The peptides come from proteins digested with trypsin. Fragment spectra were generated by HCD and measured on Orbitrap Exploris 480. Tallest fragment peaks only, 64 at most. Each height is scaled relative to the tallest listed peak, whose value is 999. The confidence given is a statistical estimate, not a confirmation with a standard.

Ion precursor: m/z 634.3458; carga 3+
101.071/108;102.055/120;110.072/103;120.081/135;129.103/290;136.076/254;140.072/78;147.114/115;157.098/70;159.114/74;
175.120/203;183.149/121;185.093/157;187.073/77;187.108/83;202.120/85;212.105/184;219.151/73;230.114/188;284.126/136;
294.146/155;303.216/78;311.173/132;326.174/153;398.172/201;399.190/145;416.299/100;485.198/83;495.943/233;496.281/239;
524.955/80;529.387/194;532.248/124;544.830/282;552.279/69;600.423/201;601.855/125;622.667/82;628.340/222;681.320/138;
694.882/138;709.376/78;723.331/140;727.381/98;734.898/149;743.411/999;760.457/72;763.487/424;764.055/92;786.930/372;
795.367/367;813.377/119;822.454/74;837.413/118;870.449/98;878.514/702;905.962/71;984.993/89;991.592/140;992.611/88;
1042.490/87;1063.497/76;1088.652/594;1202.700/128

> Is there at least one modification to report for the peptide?
No, none to report.

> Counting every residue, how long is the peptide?
17 amino acid residues.

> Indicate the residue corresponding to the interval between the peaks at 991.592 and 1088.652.
Peak-to-peak difference 97.060; matches proline (P), residue mass 97.053.

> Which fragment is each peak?
101.071 a1, 102.055 imm(E), 136.076 imm(Y), 157.098 int. SP-CO, 159.114 int. VS-CO, 175.120 y1, 185.093 int. SP, 187.073 int. GE, 187.108 int. VS, 202.120 a2, 212.105 b2-H2O, 230.114 b2, 284.126 int. PGE, 303.216 y2, 311.173 b3-H2O, 326.174 int. PLD, 398.172 int. PGEN, 399.190 b4-NH3, 416.299 y3, 524.955 y14+++, 529.387 y4, 544.830 y9++, 552.279 b6-H2O, 600.423 y5, 601.855 y10++, 628.340 precursor-H2O+++, 681.320 b7-H2O, 694.882 y12++, 734.898 y13-NH3++, 743.411 y13++, 763.487 y6, 786.930 y14++, 795.367 b8-H2O, 813.377 b8, 878.514 y7, 991.592 y8, 1088.652 y9, 1202.700 y10

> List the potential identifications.
QTVSPGENPLDYALLKR [secure, 99%]